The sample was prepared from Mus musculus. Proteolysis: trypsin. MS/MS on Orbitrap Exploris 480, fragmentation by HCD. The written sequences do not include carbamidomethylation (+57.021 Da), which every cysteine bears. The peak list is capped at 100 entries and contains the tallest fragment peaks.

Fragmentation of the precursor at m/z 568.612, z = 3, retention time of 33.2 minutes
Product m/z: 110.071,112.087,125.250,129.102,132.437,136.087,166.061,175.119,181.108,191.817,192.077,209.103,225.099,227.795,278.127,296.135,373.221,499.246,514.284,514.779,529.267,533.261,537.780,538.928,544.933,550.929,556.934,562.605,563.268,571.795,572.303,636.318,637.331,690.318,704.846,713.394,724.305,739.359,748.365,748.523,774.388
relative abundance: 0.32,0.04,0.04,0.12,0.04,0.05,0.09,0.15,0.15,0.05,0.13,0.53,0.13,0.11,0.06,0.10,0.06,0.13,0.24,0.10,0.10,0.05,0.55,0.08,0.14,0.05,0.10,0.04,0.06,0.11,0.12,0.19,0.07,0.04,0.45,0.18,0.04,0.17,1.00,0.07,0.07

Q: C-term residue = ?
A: Residue: arginine (R).

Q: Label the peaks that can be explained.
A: [(110.07, "imm(H)"), (112.09, "imm(R-NH3)"), (175.12, "y1+"), (181.11, "a2+"), (209.10, "b2+"), (225.10, "internal HS"), (278.13, "b3-H2O+"), (296.14, "b3+"), (373.22, "y3+"), (499.25, "y14+++"), (514.28, "y10++"), (544.93, "y15+++"), (562.61, "p-H2O+++"), (571.80, "y11++"), (636.32, "y12++"), (704.85, "y13++"), (713.39, "y7+"), (739.36, "y14-H2O++"), (748.37, "y14++")]

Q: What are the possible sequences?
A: AHSHEDASRPAATPTR
Assignment confidence: 99%